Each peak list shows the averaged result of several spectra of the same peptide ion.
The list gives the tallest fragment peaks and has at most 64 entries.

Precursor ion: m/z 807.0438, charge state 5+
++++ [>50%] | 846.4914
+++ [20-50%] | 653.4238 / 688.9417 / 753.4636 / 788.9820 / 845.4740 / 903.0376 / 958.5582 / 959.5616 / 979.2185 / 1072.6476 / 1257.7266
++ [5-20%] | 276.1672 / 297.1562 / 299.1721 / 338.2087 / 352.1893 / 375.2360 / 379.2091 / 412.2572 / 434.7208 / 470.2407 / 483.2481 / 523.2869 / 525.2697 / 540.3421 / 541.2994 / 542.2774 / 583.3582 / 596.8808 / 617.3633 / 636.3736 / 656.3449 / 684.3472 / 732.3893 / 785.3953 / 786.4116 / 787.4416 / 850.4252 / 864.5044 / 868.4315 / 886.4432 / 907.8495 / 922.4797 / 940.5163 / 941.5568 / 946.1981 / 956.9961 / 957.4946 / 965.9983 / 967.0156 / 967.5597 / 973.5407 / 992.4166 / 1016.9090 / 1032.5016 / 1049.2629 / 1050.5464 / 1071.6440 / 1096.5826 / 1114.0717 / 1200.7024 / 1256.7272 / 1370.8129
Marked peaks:
583.3582: y5+
540.3421: y9++
596.8808: y10++ +I
653.4238: y11++ +L
688.9417: y12++ +A
753.4636: y13++ +E
788.9820: y14++ +A
846.4914: y15++ +D
903.0376: y16++ +L
907.8495: y24+++
946.1981: y25+++ +D
979.2185: y26+++ +V
1016.9090: y27+++ +I
1049.2629: y28+++ +P
379.2091: b3+ +LQH
542.2774: b4+ +Y
684.3472: b6+ +AA
785.3953: b7+ +T
886.4432: b8+ +T
1096.5826: b10+ +PI
922.4797: b16++
965.9983: b17++ +S
1114.0717: b20++ +PAQ
958.5582: y17-NH3++
868.4315: b8-H2O+
434.7208: b8-H2O++
483.2481: b9-H2O++
956.9961: b17-H2O++
656.3449: a6+
297.1562: PAQ internal
412.2572: ALIN internal
525.2697: PAQLD internal
786.4116: b7+ isotope
957.4946: b17-H2O++ isotope
Plausible peptides:
  LQHYAATTPIVDMVRFSPAQLDAEALINLLRPLTPR [confident, 99%]
Modifications: none; Formula: C182H296N50O51S; Calculated monoisotopic mass: 4030.1826 Da; Explained intensity: 63%; Bonds covered: 20 of 35; Protein: Sulfite reductase [NADPH] flavoprotein alpha-component (cysJ, P38038); Species: Escherichia coli

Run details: Sample: Escherichia coli. Fragmentation type: HCD.